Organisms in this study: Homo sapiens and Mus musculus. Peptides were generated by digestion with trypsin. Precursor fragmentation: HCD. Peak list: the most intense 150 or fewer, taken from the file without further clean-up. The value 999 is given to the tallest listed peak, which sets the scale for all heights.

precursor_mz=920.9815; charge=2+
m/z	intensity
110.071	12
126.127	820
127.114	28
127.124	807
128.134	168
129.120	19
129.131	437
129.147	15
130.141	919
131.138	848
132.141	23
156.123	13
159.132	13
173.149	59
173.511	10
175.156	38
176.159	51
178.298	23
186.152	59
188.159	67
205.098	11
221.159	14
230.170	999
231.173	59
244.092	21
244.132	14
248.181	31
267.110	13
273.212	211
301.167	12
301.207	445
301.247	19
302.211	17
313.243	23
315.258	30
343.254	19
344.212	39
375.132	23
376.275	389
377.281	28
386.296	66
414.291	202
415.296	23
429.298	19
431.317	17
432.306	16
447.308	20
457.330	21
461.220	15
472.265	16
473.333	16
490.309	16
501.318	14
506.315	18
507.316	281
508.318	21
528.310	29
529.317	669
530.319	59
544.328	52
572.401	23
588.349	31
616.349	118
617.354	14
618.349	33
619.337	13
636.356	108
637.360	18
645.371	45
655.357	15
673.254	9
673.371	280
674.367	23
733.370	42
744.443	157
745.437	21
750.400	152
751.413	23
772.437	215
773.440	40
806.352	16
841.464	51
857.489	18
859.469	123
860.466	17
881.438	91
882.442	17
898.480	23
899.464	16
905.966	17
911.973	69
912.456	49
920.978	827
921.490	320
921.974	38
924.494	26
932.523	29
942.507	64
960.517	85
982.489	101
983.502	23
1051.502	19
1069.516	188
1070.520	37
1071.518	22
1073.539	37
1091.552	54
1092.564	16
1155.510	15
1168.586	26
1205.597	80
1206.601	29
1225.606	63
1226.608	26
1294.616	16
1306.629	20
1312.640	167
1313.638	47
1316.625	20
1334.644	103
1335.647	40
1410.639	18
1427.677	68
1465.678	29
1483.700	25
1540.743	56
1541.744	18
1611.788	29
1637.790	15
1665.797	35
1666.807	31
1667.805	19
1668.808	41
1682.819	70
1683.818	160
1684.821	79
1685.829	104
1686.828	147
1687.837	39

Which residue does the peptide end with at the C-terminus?
Lysine, K.

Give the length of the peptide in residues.
The peptide has 13 residues.

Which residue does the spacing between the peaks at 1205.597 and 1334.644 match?
A residue mass of 129.043, that of glutamate (E), matches the observed gap of 129.047.

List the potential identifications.
* (tmt)-ALDSGVSTMNEMK(tmt), near certain

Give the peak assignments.
reporter: 126.127
reporter: 127.124
reporter: 128.134
reporter: 129.131
reporter: 130.141
reporter: 131.138
reporter 13C: 132.141
whole tag: 230.170
whole tag 13C: 231.173
internal NE: 244.092
a1: 273.212
b1: 301.207
b1 13C: 302.211
internal MNE: 375.132
y1: 376.275
y1 13C: 377.281
a2: 386.296
b2: 414.291
b2 13C: 415.296
a3: 501.318
y2: 507.316
y2 13C: 508.318
b3: 529.317
b3 13C: 530.319
a4: 588.349
b4: 616.349
b4 13C: 617.354
y3-H2O: 618.349
y3-NH3: 619.337
y3: 636.356
y3 13C: 637.360
a5: 645.371
b5-H2O: 655.357
b5: 673.371
y4-NH3: 733.370
a6: 744.443
y4: 750.400
b6: 772.437
b6 13C: 773.440
b7-H2O: 841.464
b7: 859.469
b7 13C: 860.466
y5: 881.438
y5 13C: 882.442
precursor-H2O^2: 911.973
precursor-NH3^2: 912.456
precursor^2: 920.978
a8: 932.523
b8-H2O: 942.507
b8: 960.517
y6: 982.489
y7-H2O: 1051.502
y7: 1069.516
y7 13C: 1070.520
y7 13C2: 1071.518
b9-H2O: 1073.539
b9: 1091.552
b9 13C: 1092.564
y8: 1168.586
b10: 1205.597
b10 13C: 1206.601
y9: 1225.606
y9 13C: 1226.608
y10-H2O: 1294.616
y10: 1312.640
y10 13C: 1313.638
b11-H2O: 1316.625
b11: 1334.644
b11 13C: 1335.647
y11-NH3: 1410.639
y11: 1427.677
b12: 1465.678
y12: 1540.743
y12 13C: 1541.744

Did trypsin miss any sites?
Zero.

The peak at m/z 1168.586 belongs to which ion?
Peak m/z 1168.586 -> y8: the last 8 residues (VSTMNEMK), charge 1+.

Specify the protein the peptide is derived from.
Mitochondrial carrier homolog 2 (MTCH2, Q9Y6C9, Homo sapiens), residues 207 to 219 (other genes whose proteins hold it: 1).

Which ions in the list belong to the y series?
y1, y2, y3, y4, y5, y6, y7, y8, y9, y10, y11 and y12.